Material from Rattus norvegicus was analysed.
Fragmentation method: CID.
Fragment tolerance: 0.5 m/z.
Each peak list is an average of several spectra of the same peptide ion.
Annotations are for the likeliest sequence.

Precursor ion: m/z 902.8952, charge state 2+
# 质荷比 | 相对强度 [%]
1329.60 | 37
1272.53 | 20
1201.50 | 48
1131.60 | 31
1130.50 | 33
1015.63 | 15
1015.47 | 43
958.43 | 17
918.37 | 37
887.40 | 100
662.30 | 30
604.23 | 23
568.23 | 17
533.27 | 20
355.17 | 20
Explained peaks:
887.40: y(8)
1201.50: y(12)
1015.47: y(10)
1329.60: y(14)
918.37: b(11)
1130.50: y(11)
662.30: y(6)
604.23: b(7)
1272.53: y(13) or b(14)
533.27: y(5) or b(6)
958.43: y(9)
Interpretation: SAESTGAADGAPQEEGEAK (prob. 99%)
PTMs: none
Chemical formula: C71H113N21O34
Calculated monoisotopic mass: 1803.7759 Da
Source protein: Brain acid soluble protein 1 (Basp1, Q05175)
Species: Rattus norvegicus
Order not shown by the fragments: S1-T5, G6-A7, P12-Q13, E14-K19